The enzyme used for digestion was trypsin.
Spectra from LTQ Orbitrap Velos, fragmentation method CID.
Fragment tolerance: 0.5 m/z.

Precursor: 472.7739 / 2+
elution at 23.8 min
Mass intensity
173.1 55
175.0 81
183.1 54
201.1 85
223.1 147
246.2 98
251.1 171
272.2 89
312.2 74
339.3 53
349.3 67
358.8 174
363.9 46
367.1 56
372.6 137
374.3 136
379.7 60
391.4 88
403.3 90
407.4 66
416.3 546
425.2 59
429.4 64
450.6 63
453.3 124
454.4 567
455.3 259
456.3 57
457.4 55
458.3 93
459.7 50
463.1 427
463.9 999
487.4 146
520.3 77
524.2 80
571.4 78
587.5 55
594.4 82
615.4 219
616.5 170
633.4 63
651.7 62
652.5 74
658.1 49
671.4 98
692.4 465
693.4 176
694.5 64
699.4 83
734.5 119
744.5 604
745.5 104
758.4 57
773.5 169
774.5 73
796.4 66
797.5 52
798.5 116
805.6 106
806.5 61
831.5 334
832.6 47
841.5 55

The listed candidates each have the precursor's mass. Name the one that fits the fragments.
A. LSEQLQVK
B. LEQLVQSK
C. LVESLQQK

LSEQLQVK (A). Matches among the b and y ions: 13 for A, 3 for B and 6 for C.

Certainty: 99%
Fragment assignments:
246.2: y2
374.3: y3
487.4: y4
615.4: y5
744.5: y6
831.5: y7
416.3: y7^2
201.1: b2
458.3: b4
571.4: b5
699.4: b6
798.5: b7
183.1: b2-H2O
312.2: b3-H2O
173.1: a2
671.4: a6
463.9: precursor-H2O^2
745.5: y6+i
832.6: y7+i